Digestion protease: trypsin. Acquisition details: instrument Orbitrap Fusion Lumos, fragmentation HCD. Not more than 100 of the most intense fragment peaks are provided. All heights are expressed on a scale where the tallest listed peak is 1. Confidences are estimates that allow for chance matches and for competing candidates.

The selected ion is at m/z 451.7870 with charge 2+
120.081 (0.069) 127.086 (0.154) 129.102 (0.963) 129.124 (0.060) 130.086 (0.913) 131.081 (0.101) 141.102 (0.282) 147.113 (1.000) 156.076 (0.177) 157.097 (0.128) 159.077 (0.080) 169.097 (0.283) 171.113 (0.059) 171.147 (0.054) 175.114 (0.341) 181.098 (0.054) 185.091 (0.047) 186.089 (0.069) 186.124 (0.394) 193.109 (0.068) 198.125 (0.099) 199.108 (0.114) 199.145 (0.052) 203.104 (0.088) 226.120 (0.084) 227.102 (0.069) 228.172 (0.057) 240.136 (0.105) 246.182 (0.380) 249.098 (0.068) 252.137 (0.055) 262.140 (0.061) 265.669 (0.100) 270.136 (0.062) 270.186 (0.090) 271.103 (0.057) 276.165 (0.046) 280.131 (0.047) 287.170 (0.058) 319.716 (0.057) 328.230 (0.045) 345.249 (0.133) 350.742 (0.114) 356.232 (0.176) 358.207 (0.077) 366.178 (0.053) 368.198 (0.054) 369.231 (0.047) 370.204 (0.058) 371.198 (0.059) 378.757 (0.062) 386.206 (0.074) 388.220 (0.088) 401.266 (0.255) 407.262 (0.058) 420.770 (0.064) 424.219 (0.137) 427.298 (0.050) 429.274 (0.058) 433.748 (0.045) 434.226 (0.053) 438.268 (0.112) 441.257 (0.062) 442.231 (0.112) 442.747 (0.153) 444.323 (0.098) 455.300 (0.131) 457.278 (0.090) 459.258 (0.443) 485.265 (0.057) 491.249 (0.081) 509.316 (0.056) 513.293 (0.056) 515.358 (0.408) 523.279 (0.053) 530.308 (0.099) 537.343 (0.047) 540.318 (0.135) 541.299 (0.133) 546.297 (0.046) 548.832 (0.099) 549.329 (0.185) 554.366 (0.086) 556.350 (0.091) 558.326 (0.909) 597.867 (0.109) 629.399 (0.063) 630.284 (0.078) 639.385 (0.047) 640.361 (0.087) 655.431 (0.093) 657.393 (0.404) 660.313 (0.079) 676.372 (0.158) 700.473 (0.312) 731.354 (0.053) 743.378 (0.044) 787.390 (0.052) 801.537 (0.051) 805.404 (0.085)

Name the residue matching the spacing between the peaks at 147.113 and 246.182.
The gap equals 99.069 and corresponds to valine (V), which has a residue mass of 99.068.

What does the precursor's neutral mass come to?
Result 901.559 Da; calc: (m/z − 1.00728) × 2.

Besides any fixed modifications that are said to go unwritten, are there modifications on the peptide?
Modified: yes (carbamidomethylation on K3).

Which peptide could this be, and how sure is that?
* TTK[+57.0215]AVVVK, probability 90%

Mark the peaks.
y(1)+ = 147.113; y(1)-H2O+ = 129.102; y(1)-NH3+ = 130.086; b(5)+ = 558.326; b(4)+ = 459.258; y(5)+ = 515.358; b(6)+ = 657.393; y(2)+ = 246.182; y(6)+ = 700.473; y(7)++ = 401.266; int(K[+57.0215]AV) = 356.232; b(5)-H2O+ = 540.318; b(5)-NH3+ = 541.299; y(3)+ = 345.249; int(K[+57.0215]AVV) = 455.300; y(6)++ = 350.742; b(4)-NH3+ = 442.231; y(4)+ = 444.323; int(TK[+57.0215]AV) = 457.278; b(2)+ = 203.104; b(3)+ = 388.220; b(6)-NH3+ = 640.361; int(TK[+57.0215]A) = 358.207; a(6)+ = 629.399; int(AV) = 171.113; b(3)-NH3+ = 371.198; b(3)-H2O+ = 370.204; int(TK[+57.0215]) = 287.170; y(2)-H2O+ = 228.172; int(VV) = 199.145; y(4)-NH3+ = 427.298; b(6)-H2O+ = 639.385; b(2)-H2O+ = 185.091